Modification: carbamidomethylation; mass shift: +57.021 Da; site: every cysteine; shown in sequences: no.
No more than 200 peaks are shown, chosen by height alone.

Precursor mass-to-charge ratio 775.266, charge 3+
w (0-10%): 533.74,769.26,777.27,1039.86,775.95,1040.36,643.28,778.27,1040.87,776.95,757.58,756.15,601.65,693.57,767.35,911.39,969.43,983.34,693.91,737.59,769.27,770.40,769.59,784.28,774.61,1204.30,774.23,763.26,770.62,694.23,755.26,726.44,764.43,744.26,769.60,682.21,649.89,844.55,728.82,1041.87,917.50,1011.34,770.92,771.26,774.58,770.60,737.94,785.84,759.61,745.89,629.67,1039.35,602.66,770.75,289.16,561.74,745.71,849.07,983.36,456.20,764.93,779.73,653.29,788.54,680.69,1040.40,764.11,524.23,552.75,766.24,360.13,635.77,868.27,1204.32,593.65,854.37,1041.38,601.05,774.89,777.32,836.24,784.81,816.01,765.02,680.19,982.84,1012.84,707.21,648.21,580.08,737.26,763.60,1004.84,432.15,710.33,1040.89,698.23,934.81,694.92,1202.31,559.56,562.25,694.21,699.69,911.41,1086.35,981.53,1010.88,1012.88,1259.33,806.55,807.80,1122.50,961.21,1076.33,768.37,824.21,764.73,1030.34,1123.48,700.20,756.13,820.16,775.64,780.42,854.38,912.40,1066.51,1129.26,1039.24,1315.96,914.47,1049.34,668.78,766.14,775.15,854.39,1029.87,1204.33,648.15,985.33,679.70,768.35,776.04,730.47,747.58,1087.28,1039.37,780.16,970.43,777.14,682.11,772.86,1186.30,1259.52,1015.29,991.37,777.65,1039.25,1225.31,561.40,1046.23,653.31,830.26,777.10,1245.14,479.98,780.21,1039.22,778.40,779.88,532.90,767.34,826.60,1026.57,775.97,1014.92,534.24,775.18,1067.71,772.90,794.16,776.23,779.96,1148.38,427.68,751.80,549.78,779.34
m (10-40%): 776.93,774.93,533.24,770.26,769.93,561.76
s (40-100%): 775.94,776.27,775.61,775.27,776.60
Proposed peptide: unknown
Precursor neutral mass: 2322.776 Da

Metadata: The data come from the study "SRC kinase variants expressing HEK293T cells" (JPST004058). The sample under study is from Homo sapiens. The proteins had been digested by trypsin.